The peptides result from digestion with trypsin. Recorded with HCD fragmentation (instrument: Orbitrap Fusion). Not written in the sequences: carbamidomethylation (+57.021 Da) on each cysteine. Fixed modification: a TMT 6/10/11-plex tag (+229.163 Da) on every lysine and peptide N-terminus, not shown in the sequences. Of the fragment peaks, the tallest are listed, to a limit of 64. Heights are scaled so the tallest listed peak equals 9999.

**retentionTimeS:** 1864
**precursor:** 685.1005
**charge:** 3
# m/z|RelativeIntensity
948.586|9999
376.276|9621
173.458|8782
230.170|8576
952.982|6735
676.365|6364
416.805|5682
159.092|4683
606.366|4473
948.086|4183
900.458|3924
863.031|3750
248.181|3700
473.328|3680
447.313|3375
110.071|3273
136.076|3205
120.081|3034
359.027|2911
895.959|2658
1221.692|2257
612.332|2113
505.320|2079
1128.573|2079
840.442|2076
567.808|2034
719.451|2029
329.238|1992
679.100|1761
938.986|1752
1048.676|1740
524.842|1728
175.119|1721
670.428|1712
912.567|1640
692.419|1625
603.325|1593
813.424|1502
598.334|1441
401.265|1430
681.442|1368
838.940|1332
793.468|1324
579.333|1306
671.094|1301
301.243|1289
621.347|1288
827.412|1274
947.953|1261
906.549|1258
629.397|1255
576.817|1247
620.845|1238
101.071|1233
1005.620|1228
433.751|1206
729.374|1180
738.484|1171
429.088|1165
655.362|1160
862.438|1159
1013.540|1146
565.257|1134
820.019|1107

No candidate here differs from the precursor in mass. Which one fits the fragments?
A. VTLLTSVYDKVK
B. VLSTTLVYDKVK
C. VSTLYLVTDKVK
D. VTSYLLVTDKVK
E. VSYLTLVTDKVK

Pick E, VSYLTLVTDKVK. The counts of b and y ions that match are 5 for A, 5 for B, 10 for C, 10 for D and 13 for E.

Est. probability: 0.99
Peak assignments:
imm Y	136.076
tag ion	230.170
a1	301.243
b1	329.238
y1	376.276
y3²⁺	416.805
y5²⁺	524.842
b3	579.333
prec-H2O³⁺	679.100
y8²⁺	681.442
b4	692.419
b5	793.468
y11²⁺	863.031
b6	906.549
b7	1005.620
y5	1048.676
b9	1221.692
Looks chimeric with: AVTLHDQGTAQWADLSSQFYLR [z=4] - y1 175.119, y4 598.334, y6 813.424, y7 900.458, y8 1013.540, y9 1128.573